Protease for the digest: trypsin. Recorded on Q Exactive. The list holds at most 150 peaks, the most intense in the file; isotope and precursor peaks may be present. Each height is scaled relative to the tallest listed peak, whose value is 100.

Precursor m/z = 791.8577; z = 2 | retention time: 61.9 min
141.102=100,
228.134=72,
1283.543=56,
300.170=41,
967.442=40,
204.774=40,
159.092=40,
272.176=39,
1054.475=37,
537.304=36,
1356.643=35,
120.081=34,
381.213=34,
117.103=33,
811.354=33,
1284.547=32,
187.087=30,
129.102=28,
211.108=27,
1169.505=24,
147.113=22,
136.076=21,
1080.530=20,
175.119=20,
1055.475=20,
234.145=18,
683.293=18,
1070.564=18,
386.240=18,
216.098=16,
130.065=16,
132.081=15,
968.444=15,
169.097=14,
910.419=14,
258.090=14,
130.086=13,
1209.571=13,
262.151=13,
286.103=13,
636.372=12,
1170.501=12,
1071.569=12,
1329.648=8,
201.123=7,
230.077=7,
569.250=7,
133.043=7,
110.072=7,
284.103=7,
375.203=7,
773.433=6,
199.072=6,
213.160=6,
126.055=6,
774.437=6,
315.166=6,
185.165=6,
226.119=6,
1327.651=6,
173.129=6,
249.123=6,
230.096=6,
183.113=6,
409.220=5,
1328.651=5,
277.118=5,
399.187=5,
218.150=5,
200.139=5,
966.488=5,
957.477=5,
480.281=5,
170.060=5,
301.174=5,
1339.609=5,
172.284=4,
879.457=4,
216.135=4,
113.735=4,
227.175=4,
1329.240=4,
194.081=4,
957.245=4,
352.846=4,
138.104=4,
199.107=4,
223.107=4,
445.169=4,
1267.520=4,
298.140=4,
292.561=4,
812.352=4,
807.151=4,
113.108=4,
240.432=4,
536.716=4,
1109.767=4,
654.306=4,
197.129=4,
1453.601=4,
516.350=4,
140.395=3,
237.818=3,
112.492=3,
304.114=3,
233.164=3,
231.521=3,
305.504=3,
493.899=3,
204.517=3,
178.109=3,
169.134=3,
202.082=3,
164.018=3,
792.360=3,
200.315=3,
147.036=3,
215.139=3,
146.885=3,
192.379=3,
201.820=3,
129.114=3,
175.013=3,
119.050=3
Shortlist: {"LWNDSGVQNC[+57.0215]FSR": "99%"}
PTMs: carbamidomethylation on C10
Chemical formula: C67H99N21O22S
Bonds covered: 11 of 12
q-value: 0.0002
Residues the ladder does not order: L1-W2
Peak assignments:
| m/z | ion |
|---|---|
| 120.081 | immonium F |
| 129.114 | immonium R |
| 133.043 | immonium C(cam) |
| 159.092 | immonium W |
| 175.119 | y1 |
| 262.151 | y2 |
| 272.176 | a2 |
| 300.170 | b2 |
| 301.174 | b2 M+1 |
| 409.220 | y3 |
| 569.250 | y4 |
| 683.293 | y5 |
| 811.354 | y6 |
| 812.352 | y6 M+1 |
| 910.419 | y7 |
| 967.442 | y8 |
| 968.444 | y8 M+1 |
| 1054.475 | y9 |
| 1055.475 | y9 M+1 |
| 1169.505 | y10 |
| 1170.501 | y10 M+1 |
| 1283.543 | y11 |
| 1284.547 | y11 M+1 |
Probably co-isolated: VQFENSNEVGVFSK, 2+, precursor 792.39. Ions: y1 147.113, b2 228.134, y2 234.145, b3 375.203, y3 381.213, y4 480.281, y5 537.304, y6 636.372, y8 879.457, y9 966.488, y10 1080.530, y11 1209.571, y12 1356.643